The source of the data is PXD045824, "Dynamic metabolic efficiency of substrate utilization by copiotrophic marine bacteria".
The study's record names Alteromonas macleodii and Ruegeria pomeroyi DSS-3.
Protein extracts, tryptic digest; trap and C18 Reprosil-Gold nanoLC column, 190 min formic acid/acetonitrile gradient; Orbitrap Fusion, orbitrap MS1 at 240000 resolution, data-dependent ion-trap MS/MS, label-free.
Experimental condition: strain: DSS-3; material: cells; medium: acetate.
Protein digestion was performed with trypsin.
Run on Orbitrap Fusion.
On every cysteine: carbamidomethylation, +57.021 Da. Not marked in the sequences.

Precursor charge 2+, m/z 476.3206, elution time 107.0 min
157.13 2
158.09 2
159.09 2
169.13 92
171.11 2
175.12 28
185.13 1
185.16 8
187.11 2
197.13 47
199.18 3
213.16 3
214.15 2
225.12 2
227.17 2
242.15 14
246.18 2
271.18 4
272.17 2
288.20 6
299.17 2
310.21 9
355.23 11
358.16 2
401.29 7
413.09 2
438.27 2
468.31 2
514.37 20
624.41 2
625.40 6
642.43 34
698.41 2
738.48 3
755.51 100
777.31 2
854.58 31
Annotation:
m/z 158.09: y(1)-NH3
m/z 171.11: b(2)
m/z 175.12: y(1)
m/z 214.15: a(3)
m/z 242.15: b(3)
m/z 271.18: y(2)-NH3
m/z 288.20: y(2)
m/z 355.23: b(4)
m/z 401.29: y(3)
Likeliest peptide: VAALVPIIR - 90%
Explained intensity: 16% | Cleavages seen: 6 of 8 | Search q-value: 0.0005 | Protein: Formamidopyrimidine-DNA glycosylase (mutM, A0A9Q3WP20) | Protein positions: 207-215 | Order taken from the database: V1-A2, V5-P6
Probably mixed in: PVLQLILR/2 at m/z 476.32, with b(2) 197.13, b(3) 310.21, b(4) 438.27, y(4) 514.37, y(5) 642.43, y(6) 755.51, y(7) 854.58